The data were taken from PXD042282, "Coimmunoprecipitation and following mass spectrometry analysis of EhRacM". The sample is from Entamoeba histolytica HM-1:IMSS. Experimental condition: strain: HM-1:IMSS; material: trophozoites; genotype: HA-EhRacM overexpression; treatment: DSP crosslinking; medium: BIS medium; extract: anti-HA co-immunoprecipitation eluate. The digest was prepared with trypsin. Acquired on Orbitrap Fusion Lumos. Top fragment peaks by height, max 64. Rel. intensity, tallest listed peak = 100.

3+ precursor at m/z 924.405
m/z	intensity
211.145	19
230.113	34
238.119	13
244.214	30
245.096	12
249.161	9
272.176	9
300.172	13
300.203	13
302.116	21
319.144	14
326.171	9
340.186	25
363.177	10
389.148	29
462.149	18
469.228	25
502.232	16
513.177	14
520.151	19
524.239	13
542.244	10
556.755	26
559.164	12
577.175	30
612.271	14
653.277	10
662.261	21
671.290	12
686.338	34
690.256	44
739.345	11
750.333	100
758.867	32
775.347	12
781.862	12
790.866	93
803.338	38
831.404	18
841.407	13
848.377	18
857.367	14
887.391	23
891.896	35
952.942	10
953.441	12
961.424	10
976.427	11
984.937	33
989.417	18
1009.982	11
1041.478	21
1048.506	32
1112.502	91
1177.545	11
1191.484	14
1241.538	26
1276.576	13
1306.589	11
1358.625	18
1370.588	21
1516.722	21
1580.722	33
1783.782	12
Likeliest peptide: GPM[+15.9949]C[+57.0215]DILWSDPLEEPQHPETM[+15.9949]EK, secure, 98%
Modifications: oxidation on M3, carbamidomethylation on C4 and oxidation on M21
Molecular formula: C118H179N29O42S3
Calculated monoisotopic mass: 2770.1925 Da
Intensity explained: 84%
Bond coverage: 15 of 22
Organism: Entamoeba histolytica
Precursor neutral mass: 2770.193 Da
Order not fixed by the main ion series: G1-M3, P11-L12, P15-Q16, T20-K23
Fragment matches:
524.24 → y4
653.28 → y5
750.33 → y6
887.39 → y7
1112.50 → y9
556.76 → y9^2
1241.54 → y10
1370.59 → y11
1580.72 → y13
790.87 → y13^2
848.38 → y14^2
891.90 → y15^2
984.94 → y16^2
1041.48 → y17^2
302.12 → b3
462.15 → b4
577.18 → b5
690.26 → b6
803.34 → b7
989.42 → b8
1191.48 → b10
686.34 → y6-CH4SO
1048.51 → y9-CH4SO
1177.55 → y10-CH4SO
612.27 → y10-H2O^2
1306.59 → y11-CH4SO
1516.72 → y13-CH4SO
758.87 → y13-CH4SO^2
781.86 → y13-H2O^2
952.94 → y16-CH4SO^2
976.43 → y16-NH3^2
238.12 → b3-CH4SO
513.18 → b5-CH4SO
559.16 → b5-H2O
739.35 → b7-CH4SO
662.26 → a6
775.35 → a7
961.42 → a8
211.15 → internal-PL
245.10 → internal-PM[+15.9949]
272.18 → internal-LW-CO
300.17 → internal-LW
326.17 → internal-DPL
340.19 → internal-PLE
363.18 → internal-PQH
389.15 → internal-C[+57.0215]DI
469.23 → internal-PLEE
502.23 → internal-C[+57.0215]DIL
520.15 → internal-PM[+15.9949]C[+57.0215]D
953.44 → y16-CH4SO^2 M+1